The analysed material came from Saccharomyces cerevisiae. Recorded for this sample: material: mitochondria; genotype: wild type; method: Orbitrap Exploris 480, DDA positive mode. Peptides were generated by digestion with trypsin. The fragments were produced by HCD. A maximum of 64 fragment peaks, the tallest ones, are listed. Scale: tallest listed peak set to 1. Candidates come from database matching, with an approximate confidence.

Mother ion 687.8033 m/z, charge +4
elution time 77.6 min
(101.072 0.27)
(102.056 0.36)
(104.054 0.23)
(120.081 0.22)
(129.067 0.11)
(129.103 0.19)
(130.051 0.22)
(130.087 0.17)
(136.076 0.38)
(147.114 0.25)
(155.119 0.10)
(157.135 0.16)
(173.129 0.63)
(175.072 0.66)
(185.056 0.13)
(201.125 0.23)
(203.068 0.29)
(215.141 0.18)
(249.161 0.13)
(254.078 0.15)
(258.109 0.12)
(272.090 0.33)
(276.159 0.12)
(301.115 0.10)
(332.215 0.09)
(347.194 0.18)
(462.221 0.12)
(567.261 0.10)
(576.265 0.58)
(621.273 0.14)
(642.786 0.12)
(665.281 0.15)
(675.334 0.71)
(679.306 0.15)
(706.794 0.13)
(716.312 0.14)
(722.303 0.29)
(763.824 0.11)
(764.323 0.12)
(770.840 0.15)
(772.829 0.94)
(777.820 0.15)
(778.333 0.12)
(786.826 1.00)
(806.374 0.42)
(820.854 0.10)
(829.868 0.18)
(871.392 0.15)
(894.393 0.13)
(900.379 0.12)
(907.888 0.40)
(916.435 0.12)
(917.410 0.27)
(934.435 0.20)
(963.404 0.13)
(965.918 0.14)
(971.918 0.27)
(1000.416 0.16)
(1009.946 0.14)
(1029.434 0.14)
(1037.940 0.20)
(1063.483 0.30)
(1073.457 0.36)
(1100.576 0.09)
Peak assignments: 101.072 Q immonium, 102.056 E immonium, 104.054 M immonium, 129.103 y1-H2O+, 130.087 y1-NH3+, 147.114 y1+, 175.072 a2+, 185.056 b2-H2O+, 203.068 b2+, 272.090 b3-H2O+, 276.159 y2+, 301.115 internal NDA, 347.194 y3+, 462.221 y4+, 576.265 y5+, 675.334 y6+, 806.374 y7+, 916.435 y8-H2O+, 917.410 y8-NH3+, 934.435 y8+, 965.918 y17++, 1000.416 y18-H2O++, 1029.434 y19-NH3++, 1037.940 y19++, 1063.483 y9+, 1073.457 y20++
Likeliest peptide: DSSITVAGSSGLSENEIEQMVNDAEK with a calcium ion in place of two protons (+37.947 Da); the site is not settled
Certainty: highly likely
From protein: Import motor subunit, mitochondrial (SSC1, P0CS90)
Location: 519-544